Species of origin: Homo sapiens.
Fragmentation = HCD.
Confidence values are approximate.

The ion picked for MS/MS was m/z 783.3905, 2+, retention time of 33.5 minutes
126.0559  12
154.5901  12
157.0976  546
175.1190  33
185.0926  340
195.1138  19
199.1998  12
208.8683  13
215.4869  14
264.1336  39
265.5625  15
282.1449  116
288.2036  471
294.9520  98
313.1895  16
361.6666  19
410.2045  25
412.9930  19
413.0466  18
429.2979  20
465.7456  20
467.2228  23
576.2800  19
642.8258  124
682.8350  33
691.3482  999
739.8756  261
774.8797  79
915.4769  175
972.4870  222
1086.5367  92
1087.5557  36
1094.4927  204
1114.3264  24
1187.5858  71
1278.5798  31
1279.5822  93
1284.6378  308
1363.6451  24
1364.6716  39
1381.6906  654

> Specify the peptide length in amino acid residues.
The peptide has 15 residues.

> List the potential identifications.
SPPPTNGPGPNFDLR - 99%

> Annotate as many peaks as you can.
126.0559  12 [?]
154.5901  12 [?]
157.0976  546 [a2]
175.1190  33 [y1]
185.0926  340 [b2]
195.1138  19 [int PP]
199.1998  12 [?]
208.8683  13 [?]
215.4869  14 [?]
264.1336  39 [b3-H2O]
265.5625  15 [?]
282.1449  116 [b3]
288.2036  471 [y2]
294.9520  98 [?]
313.1895  16 [?]
361.6666  19 [?]
410.2045  25 [int PPTN]
412.9930  19 [?]
413.0466  18 [?]
429.2979  20 [?]
465.7456  20 [?]
467.2228  23 [int PPTNG]
576.2800  19 [b6-H2O]
642.8258  124 [y12 2+]
682.8350  33 [y13-NH3 2+]
691.3482  999 [y13 2+]
739.8756  261 [y14 2+]
774.8797  79 [p-NH3 2+]
915.4769  175 [y8]
972.4870  222 [y9]
1086.5367  92 [y10]
1087.5557  36 [?]
1094.4927  204 [?]
1114.3264  24 [?]
1187.5858  71 [y11]
1278.5798  31 [b13]
1279.5822  93 [?]
1284.6378  308 [y12]
1363.6451  24 [?]
1364.6716  39 [y13-NH3]
1381.6906  654 [y13]